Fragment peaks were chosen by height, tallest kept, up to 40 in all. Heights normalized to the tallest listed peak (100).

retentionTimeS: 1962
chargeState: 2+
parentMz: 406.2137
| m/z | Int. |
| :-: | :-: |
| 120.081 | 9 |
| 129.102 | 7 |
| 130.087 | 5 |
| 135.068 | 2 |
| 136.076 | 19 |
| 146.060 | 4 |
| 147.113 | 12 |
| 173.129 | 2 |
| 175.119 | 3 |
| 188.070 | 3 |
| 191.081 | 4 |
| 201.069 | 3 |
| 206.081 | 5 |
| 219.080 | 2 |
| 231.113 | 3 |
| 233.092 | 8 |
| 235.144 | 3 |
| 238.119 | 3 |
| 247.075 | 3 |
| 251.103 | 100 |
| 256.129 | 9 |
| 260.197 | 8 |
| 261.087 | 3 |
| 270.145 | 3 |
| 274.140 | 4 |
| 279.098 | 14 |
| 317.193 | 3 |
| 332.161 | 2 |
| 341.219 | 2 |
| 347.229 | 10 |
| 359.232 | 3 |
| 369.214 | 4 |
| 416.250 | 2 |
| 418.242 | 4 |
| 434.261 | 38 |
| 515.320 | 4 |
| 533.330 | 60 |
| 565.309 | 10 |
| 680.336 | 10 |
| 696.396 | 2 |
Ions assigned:
- 147.113: y1
- 260.197: y2
- 347.229: y3
- 434.261: y4
- 533.330: y5
- 696.396: y6
- 279.098: b2
- 129.102: y1-H2O
- 130.087: y1-NH3
- 416.250: y4-H2O
- 515.320: y5-H2O
- 261.087: b2-H2O
- 251.103: a2
- 256.129: internal VSS-H2O
- 274.140: internal VSS
- 136.076: imm Y
Proposed peptide: N[+0.9840]YVSSLK
Est. probability: 0.99
Modifications: deamidation on N1
Theoretical neutral mass: 810.4123 Da
Bond coverage: 6 of 6
Protein match: Chondroitin sulfate N-acetylgalactosaminyltransferase 1 (CSGALNACT1, Q8TDX6)
Position in protein: 70-76
Measured neutral mass: 810.413 Da

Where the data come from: The sample derives from Homo sapiens. The enzyme used for digestion was trypsin. Ions fragmented via HCD.